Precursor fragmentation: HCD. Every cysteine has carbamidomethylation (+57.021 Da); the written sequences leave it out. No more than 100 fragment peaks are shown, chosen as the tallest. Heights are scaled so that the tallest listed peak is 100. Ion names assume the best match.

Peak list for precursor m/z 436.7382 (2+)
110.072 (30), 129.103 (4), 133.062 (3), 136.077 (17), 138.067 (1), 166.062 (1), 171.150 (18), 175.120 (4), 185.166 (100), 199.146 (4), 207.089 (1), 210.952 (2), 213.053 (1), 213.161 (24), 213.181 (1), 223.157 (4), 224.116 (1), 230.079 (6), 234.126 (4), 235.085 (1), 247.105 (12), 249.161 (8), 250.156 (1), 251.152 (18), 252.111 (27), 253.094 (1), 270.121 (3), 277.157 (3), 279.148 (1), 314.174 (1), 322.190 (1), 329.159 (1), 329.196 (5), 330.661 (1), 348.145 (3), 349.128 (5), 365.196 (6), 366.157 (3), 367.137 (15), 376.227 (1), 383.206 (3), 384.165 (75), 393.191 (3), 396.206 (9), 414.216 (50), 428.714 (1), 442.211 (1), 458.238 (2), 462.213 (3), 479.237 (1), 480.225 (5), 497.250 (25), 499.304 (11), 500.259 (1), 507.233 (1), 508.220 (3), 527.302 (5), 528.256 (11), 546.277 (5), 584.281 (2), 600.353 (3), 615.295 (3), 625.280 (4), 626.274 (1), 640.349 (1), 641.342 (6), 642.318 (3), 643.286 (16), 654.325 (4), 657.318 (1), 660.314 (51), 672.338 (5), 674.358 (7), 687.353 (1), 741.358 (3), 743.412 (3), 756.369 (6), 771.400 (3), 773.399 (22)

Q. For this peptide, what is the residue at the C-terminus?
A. Asparagine, symbol N.

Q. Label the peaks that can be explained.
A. {"immonium H": 110.072, "y1": 133.062, "immonium Y": 136.077, "a2": 185.166, "b2": 213.161, "int LH-28": 223.157, "int HN-28": 224.116, "y2-17": 230.079, "y2": 247.105, "int LY-28": 249.161, "int LH": 251.152, "int HN": 252.111, "int LY": 277.157, "y5^2": 330.661, "int LHN": 365.196, "y3-18": 366.157, "y3-17": 367.137, "b3": 376.227, "y3": 384.165, "int YLH": 414.216, "y4-18": 479.237, "y4-17": 480.225, "y4": 497.250, "int LYLH": 527.302, "y5-17": 643.286, "y5": 660.314, "y6-17": 756.369, "y6": 773.399}

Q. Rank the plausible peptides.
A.
- VLYLHNN (prob. 0.99)

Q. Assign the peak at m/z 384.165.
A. Identity of m/z 384.165: y3 - the last 3 residues (HNN), charge 1+.

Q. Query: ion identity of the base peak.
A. m/z 185.166 = a2; the first 2 residues (VL), charge 1+, minus CO.

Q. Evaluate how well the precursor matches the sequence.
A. The calculated value is m/z 436.7349, and the resulting error is +7.6 ppm.

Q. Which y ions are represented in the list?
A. y1, y2, y3, y4, y5 and y6.